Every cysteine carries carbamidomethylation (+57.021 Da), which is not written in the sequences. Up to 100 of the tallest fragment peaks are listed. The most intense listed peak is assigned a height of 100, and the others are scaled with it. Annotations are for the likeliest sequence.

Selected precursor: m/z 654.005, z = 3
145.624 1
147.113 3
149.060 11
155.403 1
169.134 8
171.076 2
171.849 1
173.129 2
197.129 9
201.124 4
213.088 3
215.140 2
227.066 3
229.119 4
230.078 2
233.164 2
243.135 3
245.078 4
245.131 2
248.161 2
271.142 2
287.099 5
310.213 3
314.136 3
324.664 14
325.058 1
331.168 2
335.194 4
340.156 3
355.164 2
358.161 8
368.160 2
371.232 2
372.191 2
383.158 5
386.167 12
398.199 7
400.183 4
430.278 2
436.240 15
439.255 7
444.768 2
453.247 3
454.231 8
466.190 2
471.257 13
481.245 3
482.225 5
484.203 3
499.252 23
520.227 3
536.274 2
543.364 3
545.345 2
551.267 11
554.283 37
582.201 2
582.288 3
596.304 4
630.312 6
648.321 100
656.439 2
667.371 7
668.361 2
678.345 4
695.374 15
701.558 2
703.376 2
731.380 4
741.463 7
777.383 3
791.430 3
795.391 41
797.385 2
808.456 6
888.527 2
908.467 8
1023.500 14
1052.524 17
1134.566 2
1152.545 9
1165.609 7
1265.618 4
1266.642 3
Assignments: {"y1": 147.113, "y2": 248.161, "y3": 335.194, "y4": 436.240, "y5": 551.267, "y6": 648.321, "y6++": 324.664, "y7": 795.391, "y7++": 398.199, "y8": 908.467, "y9": 1023.500, "y10": 1152.545, "y11": 1265.618, "y13++": 731.380, "b3": 271.142, "b4": 386.167, "b5": 499.252, "b6": 596.304, "b7": 695.374, "b8": 808.456, "b10": 1052.524, "b11": 1165.609, "y6-H2O": 630.312, "y7-H2O": 777.383, "b4-H2O": 368.160, "b5-H2O": 481.245, "b5-NH3": 482.225, "b7-NH3": 678.345, "b8-NH3": 791.430, "a5": 471.257, "internal PV-CO": 169.134, "internal PV": 197.129, "internal DI-CO": 201.124, "internal PD": 213.088, "internal LE-CO": 215.140, "internal ED-H2O": 227.066, "internal DI": 229.119, "internal ND": 230.078, "internal LE": 243.135, "internal ED": 245.078, "internal FP": 245.131, "internal GND": 287.099, "internal IPV": 310.213, "internal PDT": 314.136, "internal LED": 358.161, "internal GNDI": 400.183, "internal PVLE": 439.255, "internal PVLED": 554.283, "internal PVLEDL": 667.371}
Leading candidate: VGNDIPVLEDLFPDTSTK
Reliability: 99%
PTMs: none
Elemental formula: C87H138N20O31
Calculated mass: 1958.9837 Da
Bond coverage: 15 of 17
Source protein: 5'-3' exoribonuclease 1 (XRN1, P22147)
Taxon: Saccharomyces cerevisiae
Measured neutral mass: 1958.993 Da

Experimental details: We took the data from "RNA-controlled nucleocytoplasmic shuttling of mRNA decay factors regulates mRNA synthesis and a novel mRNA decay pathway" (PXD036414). organism=Saccharomyces cerevisiae. Sample details: treatment: anti-FLAG pull-down (bait Xrn1-FLAG); extract: SDS-PAGE in-gel tryptic digest. The digesting enzyme was trypsin. Instrument = Q Exactive; fragmentation = HCD.